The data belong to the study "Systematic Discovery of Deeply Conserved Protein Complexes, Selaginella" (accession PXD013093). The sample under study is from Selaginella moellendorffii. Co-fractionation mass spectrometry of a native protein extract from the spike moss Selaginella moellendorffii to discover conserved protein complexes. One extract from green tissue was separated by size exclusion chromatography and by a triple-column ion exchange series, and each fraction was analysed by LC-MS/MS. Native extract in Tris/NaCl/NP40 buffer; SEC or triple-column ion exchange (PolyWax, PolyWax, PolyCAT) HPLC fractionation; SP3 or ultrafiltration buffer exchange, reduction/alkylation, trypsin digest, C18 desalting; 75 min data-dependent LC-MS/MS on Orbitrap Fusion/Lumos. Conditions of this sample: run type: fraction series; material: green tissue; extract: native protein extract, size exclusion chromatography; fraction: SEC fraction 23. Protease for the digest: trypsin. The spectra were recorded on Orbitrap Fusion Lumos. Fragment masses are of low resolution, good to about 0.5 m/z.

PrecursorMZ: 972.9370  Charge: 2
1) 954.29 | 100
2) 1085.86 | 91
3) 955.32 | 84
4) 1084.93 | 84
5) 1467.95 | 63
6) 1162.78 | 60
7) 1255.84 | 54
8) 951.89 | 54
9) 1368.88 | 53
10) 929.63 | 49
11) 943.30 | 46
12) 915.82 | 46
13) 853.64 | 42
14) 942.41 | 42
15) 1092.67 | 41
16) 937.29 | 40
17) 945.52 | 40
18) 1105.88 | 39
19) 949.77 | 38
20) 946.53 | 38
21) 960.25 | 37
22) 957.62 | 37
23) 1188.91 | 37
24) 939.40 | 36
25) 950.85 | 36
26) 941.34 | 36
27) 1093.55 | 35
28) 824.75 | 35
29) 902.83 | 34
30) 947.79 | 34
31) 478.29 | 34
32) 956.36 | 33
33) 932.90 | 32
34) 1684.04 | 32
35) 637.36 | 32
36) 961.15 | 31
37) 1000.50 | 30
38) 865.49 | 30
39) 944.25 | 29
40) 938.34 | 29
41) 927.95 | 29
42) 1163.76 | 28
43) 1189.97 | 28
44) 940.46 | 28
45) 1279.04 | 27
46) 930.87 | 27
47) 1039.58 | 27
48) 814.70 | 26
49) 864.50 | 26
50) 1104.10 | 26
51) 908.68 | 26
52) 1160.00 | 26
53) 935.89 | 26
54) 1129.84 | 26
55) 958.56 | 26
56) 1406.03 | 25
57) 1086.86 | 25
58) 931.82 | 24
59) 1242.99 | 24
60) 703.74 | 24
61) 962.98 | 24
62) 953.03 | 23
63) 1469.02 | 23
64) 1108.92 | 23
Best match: (pyro)-QWLEDQGHDYIVTDDK [99%]
Modifications: cyclisation to pyroglutamate on the N-terminus
Chemical formula: C86H121N21O31
Monoisotopic mass: 1943.8537 Da
Explained intensity: 24%
Bond coverage: 9 of 15
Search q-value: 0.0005
Precursor neutral mass: 1943.859 Da
Order not shown by the fragments: Q1-W2, L3-E4, D5-Q6, H8-D9, T13-D14, D15-K16
Labelled peaks: y12^2 = 703.74; y14^2 = 824.75; y7 = 853.64; y15-H2O^2 = 908.68; b9 = 1092.67; b9 iso1 = 1093.55; y9 = 1105.88; y10 = 1162.78; y10 iso1 = 1163.76; b10 = 1255.84; b11 = 1368.88; y12 = 1406.03; b12 = 1467.95; b12 iso1 = 1469.02; b14 = 1684.04